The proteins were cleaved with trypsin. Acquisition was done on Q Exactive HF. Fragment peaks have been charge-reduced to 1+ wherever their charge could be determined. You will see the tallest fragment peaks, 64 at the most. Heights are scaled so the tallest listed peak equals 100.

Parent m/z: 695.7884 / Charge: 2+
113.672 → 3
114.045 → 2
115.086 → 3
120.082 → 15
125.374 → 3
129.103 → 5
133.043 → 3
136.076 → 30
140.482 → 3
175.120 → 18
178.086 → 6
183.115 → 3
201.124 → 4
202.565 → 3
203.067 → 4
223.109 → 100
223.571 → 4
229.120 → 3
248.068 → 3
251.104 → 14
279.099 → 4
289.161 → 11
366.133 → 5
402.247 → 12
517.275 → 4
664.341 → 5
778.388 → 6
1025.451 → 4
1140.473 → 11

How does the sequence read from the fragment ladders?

Precursor: m/z 695.7884; charge: 2+; neutral mass: 1389.562 Da.

y series, C-terminal end first, starting from the mass of water plus a proton (19.018):
y1 175.120: +156.102 = R
y2 289.161: +114.041 = N
y3 402.247: +113.086 = L/I
y4 517.275: +115.028 = D
y5 664.341: +147.066 = F
y6 778.388: +114.047 = N
y8 1025.451: +247.063 = possibly C(+57.02) + S
y9 1140.473: +115.022 = D
MH+ exceeds the last y ion by 250.10, corresponding to possibly S + Y

b series, N-terminal end first, starting from the mass of a proton (1.007):
b2 251.104: +250.097 = possibly S + Y
b3 366.133: +115.029 = D

These singly charged ions give only part of the sequence: <gap 250.097>D<gap 247.063>NFDLNR. L = Leu or Ile.

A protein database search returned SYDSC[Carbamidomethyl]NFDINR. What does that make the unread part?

250.097 Da is SY, whose residues add up to 250.095.
247.063 Da is SC[Carbamidomethyl], whose residues add up to 247.063.
The whole peptide comes to 1389.562 Da, against 1389.562 measured.

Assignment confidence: firm
Annotated peaks:
  120.082 immonium F
  133.043 immonium C(cam)
  136.076 immonium Y
  175.120 y1+
  201.124 DI-CO internal
  203.067 DS internal
  223.109 a2+
  229.120 DI internal
  251.104 b2+
  279.099 YD internal
  289.161 y2+
  366.133 b3+
  402.247 y3+
  517.275 y4+
  664.341 y5+
  778.388 y6+
  1025.451 y8+
  1140.473 y9+